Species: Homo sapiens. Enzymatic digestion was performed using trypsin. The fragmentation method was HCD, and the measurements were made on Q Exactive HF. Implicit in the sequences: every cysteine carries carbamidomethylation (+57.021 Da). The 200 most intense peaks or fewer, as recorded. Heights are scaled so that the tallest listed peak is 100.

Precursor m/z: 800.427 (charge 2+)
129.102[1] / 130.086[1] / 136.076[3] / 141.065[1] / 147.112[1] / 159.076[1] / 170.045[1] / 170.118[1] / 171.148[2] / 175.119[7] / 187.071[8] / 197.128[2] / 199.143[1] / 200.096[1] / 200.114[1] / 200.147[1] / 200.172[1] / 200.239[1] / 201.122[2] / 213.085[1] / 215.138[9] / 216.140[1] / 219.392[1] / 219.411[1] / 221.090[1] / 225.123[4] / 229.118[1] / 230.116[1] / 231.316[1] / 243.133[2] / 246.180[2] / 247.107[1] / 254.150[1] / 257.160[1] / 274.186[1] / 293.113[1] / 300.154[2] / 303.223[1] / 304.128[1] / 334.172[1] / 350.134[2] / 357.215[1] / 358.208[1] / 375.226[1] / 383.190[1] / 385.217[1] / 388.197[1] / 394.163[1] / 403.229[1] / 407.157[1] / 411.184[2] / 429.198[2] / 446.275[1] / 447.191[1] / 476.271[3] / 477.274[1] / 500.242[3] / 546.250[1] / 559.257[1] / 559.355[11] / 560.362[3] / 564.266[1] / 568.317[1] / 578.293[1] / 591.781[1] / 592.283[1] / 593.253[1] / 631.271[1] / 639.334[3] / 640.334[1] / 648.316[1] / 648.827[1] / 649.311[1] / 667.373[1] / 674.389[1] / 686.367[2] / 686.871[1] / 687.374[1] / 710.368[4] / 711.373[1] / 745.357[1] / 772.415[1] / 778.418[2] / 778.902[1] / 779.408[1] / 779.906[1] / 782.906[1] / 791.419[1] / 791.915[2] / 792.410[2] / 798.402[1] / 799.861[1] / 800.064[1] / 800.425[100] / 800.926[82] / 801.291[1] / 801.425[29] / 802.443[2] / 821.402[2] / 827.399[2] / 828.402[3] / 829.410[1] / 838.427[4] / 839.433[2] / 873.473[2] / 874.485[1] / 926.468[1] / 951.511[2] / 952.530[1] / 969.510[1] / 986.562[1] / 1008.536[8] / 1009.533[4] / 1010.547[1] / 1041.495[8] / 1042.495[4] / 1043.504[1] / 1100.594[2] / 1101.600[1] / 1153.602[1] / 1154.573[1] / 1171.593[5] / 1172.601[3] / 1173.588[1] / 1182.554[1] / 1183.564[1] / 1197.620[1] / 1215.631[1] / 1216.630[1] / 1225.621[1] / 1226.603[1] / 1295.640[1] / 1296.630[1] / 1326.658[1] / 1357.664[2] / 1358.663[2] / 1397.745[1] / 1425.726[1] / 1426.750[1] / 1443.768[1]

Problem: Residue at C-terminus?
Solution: R, arginine.

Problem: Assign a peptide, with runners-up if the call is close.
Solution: VERDNLAQDLATVR (prob. 99%)

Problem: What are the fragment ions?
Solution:
175.119: y1
201.122: a2
229.118: b2
257.160: y2-NH3
274.186: y2
300.154: DLA internal
358.208: y3-NH3
385.217: b3
446.275: y4
500.242: b4
559.355: y5
560.362: y5 iso1
674.389: y6
686.367: y12^2
686.871: y12^2 iso1
687.374: y12^2 iso2
791.419: p-H2O^2
791.915: p-NH3^2
792.410: p-NH3^2 iso1
798.402: b7
800.425: p^2
800.926: p^2 iso1
801.425: p^2 iso2
802.443: y7
873.473: y8
926.468: b8
986.562: y9
1041.495: b9
1042.495: b9 iso1
1043.504: b9 iso2
1100.594: y10
1101.600: y10 iso1
1154.573: b10
1197.620: y11-H2O
1215.631: y11
1216.630: y11 iso1
1225.621: b11
1326.658: b12
1425.726: b13

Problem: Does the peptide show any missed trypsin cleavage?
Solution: 1 left uncut: after R3.

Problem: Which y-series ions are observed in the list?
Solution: y1, y2, y4, y5, y6, y7, y8, y9, y10, y11 and y12.

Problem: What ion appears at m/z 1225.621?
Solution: m/z 1225.621 is due to b11, that is, the first 11 residues (VERDNLAQDLA), charge 1+.

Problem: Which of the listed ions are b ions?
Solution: b2, b3, b4, b7, b8, b9, b10, b11, b12 and b13.